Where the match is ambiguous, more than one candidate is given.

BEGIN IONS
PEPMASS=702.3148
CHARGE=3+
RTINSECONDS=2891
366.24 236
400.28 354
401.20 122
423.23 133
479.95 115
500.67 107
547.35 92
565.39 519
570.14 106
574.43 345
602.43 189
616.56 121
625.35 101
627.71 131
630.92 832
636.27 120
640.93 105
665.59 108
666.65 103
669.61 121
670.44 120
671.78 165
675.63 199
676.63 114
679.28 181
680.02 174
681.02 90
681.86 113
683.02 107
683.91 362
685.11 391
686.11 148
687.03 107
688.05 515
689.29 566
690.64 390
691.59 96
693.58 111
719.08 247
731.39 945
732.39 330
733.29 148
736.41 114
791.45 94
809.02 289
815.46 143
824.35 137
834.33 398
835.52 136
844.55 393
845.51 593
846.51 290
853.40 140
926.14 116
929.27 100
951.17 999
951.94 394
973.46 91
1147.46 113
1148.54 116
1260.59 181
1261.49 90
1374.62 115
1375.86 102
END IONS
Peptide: (tmt)-M(ox)Y(ph)VDPSEINPSM(ox)PQR 0.99
Mods: a TMT 6/10/11-plex tag on the N-terminus, oxidation on M1, phosphorylation on Y2 and oxidation on M12
Chemical formula: C83[13C]4H139N21[15N]O32PS2
Monoisotopic mass: 2103.9209 Da
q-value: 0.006
Protein: 1-phosphatidylinositol 4,5-bisphosphate phosphodiesterase gamma-2 (PLCG2, P16885)
Stretches of unproven order: M1-D4, P5-E7, P13-R15
Peak labels: 366.24 y6^2, 400.28 y3, 401.20 y3 13C, 423.23 y7^2, 479.95 y8^2, 547.35 y4, 565.39 b7-H2O^2, 574.43 b7^2, 630.92 b8^2, 636.27 y11^2, 688.05 b9^2, 731.39 y6, 732.39 y6 13C, 736.41 b10^2, 834.33 b4, 835.52 b4 13C, 844.55 b12-H2O^2, 845.51 y7, 846.51 y7 13C, 853.40 b12^2, 1147.46 b7, 1260.59 b8, 1261.49 b8 13C, 1374.62 b9

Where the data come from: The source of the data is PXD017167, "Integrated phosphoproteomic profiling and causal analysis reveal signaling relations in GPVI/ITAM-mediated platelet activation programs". Organism(s): Homo sapiens. Recorded for this sample: material: washed platelets; clinical group: healthy; extract: phosphotyrosine immunoaffinity enriched peptides. For digestion, trypsin was used. MS/MS on Orbitrap Fusion ETD, fragmentation by CID. The fragment scans are low resolution (about ±0.5 m/z).